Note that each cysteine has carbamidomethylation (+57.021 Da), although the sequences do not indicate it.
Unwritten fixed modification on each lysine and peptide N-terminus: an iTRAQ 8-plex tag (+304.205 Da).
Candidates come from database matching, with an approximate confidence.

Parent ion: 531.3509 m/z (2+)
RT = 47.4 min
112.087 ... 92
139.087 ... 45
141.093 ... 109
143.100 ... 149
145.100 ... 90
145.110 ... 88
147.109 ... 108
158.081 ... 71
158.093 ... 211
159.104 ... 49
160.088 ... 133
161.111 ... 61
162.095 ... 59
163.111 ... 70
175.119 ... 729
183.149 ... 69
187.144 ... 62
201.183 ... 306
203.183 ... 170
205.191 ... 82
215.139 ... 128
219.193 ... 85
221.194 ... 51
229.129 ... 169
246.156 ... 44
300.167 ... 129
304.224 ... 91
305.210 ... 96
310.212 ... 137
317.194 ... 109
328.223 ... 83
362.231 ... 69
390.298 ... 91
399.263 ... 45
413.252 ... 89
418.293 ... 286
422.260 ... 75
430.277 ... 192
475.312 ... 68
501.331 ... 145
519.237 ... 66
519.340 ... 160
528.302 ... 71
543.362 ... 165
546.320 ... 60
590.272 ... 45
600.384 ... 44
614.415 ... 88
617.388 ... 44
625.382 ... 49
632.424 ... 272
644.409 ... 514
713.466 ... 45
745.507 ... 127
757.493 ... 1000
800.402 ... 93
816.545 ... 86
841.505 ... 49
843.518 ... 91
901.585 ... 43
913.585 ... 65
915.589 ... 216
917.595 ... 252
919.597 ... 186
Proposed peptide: LTILAAR
Conf.: 0.99
Also possible: -
Modified residues: only the fixed ones; Error: -3.7 ppm; Share of listed intensity explained: 47%; Cleavages seen: 6 of 6; Protein: Myosin light chain kinase, smooth muscle (MYLK, Q15746); Residues: 1295-1301; Protein's organism: Homo sapiens; Measured neutral mass: 1060.687 Da
Fragment ions: 112.087 -> imm R-NH3, 158.093 -> y1-NH3, 175.119 -> y1, 187.144 -> internal-TI-CO, 215.139 -> internal-TI, 229.129 -> y2-NH3, 246.156 -> y2, 300.167 -> y3-NH3, 310.212 -> internal-TIL-H2O, 317.194 -> y3, 328.223 -> internal-TIL, 390.298 -> a1, 399.263 -> internal-TILA, 413.252 -> y4-NH3, 418.293 -> b1, 430.277 -> y4, 501.331 -> b2-H2O, 519.340 -> b2, 543.362 -> y5, 614.415 -> b3-H2O, 632.424 -> b3, 644.409 -> y6, 745.507 -> b4, 816.545 -> b5

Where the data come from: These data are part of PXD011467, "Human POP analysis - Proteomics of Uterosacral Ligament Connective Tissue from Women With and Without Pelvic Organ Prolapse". The sample was prepared from Homo sapiens. Conditions of this sample: material: uterosacral ligament connective tissue. Digestion enzyme: trypsin. MS/MS acquired on Q Exactive.